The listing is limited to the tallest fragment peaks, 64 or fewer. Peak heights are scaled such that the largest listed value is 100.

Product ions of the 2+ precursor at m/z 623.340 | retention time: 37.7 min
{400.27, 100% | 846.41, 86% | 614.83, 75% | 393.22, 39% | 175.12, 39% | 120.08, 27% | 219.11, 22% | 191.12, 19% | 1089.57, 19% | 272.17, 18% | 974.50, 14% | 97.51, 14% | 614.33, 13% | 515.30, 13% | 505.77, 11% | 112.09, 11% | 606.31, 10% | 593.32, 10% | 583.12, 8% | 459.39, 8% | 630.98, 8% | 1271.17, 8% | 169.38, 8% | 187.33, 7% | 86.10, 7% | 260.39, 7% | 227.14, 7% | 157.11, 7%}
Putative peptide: FALENRDKPR
Estimated confidence: secure
Lower-ranked matches: -
Elemental formula: C54H88N18O16
Calculated mass: 1244.6626 Da
Intensity explained: 81%
Cleavages seen: 6 of 9
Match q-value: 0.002
Ion assignments:
175.12,y1
272.17,y2
400.27,y3
515.30,y4
393.22,y6++
219.11,b2
846.41,b7
974.50,b8
157.11,y1-H2O
505.77,y8-NH3++
191.12,a2
614.33,parent-H2O++
614.83,parent-NH3++
86.10,immonium L/I
112.09,immonium R-NH3
120.08,immonium F

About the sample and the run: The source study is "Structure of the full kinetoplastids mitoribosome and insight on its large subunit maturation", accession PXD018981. The study covers Leishmania tarentolae and Trypanosoma cruzi cruzi. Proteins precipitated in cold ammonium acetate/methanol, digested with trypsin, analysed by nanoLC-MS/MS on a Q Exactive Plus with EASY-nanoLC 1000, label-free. Digestion enzyme: trypsin.